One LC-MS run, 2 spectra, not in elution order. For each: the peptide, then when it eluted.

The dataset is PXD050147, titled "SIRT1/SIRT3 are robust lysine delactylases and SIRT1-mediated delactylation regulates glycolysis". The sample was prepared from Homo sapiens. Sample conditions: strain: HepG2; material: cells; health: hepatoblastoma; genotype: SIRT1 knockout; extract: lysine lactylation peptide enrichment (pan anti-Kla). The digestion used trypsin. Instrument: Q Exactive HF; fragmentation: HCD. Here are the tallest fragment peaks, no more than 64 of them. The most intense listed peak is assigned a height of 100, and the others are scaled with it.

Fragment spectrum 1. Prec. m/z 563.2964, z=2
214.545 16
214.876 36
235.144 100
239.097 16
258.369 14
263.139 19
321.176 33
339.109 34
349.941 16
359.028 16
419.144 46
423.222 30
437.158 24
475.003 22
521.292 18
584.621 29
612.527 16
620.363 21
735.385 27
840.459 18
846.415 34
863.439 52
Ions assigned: a2 = 235.144, b2 = 263.139, y3 = 321.176, y7-H2O^2+ = 423.222, y4 = 521.292, y5 = 620.363, y6 = 735.385, y7-NH3 = 846.415, y7 = 863.439
Match: YVQDVK[Lactyl]SSK
Match confidence: highly likely, 90%
Close rivals: none close
tR = 13.9 min

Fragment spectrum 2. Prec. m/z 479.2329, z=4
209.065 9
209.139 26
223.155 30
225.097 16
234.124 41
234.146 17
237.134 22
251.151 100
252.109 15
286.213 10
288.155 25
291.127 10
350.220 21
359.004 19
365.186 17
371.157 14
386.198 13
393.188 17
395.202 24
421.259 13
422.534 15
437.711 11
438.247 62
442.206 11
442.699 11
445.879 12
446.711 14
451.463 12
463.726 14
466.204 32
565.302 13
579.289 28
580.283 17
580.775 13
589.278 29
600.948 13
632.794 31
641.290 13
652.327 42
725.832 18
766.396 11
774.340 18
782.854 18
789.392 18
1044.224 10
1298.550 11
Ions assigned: int(HV-CO) = 209.139, a2 = 223.155, int(SH) = 225.097, y2 = 234.146, int(HV) = 237.134, b2 = 251.151, int(HN) = 252.109, int(SK[Lactyl]) = 288.155, b3 = 350.220, y3 = 365.186, y6-H2O^2+ = 386.198, y9^3+ = 393.188, y6^2+ = 395.202, b8^2+ = 437.711, y11^3+ = 445.879, y7^2+ = 463.726, int(HVND) = 466.204, y4 = 565.302, b5 = 579.289, y9-H2O^2+ = 580.283, y9-NH3^2+ = 580.775, y9^2+ = 589.278, y15^3+ = 600.948, y10^2+ = 632.794, y5 = 652.327, y12^2+ = 725.832, y13-NH3^2+ = 774.340, y13^2+ = 782.854, y6 = 789.392
Match: LHVNDASHNHHSK[Lactyl]MSK
Match confidence: highly likely, 90%
Close rivals: none close
tR = 7.2 min